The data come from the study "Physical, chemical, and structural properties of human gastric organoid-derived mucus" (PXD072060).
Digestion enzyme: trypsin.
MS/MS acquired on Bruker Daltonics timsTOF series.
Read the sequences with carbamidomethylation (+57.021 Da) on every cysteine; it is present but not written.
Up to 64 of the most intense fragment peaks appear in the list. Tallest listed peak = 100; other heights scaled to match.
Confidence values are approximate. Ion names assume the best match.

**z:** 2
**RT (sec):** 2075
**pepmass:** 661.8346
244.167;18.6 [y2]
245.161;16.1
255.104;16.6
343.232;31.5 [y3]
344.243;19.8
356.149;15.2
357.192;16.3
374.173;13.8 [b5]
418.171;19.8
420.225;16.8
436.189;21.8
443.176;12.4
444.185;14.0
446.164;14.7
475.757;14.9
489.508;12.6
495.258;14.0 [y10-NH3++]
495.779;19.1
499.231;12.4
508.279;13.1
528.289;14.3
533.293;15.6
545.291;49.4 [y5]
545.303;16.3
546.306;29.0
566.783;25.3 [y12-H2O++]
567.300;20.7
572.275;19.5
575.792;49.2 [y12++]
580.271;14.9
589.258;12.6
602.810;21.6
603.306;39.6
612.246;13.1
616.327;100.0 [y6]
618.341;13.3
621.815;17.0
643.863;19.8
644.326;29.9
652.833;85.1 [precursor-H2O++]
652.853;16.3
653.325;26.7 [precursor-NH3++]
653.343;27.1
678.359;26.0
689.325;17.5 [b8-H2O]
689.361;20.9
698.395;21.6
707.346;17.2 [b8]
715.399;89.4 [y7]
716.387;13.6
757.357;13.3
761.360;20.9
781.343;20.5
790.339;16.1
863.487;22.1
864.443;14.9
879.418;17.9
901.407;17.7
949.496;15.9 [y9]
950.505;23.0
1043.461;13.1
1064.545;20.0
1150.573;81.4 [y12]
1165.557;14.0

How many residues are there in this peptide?
Residues: 14.

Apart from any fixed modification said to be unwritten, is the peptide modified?
None to report.

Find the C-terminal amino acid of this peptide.
K, that is, lysine.

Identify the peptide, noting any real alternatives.
TASGGSFVASDVPK
Confidence: 99%

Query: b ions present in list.
b5 and b8.

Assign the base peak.
Ion: y6. m/z: 616.327. Corresponds to the last 6 residues (ASDVPK), charge 1+.

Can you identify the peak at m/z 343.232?
m/z 343.232 is labelled y3, which refers to the last 3 residues (VPK), charge 1+.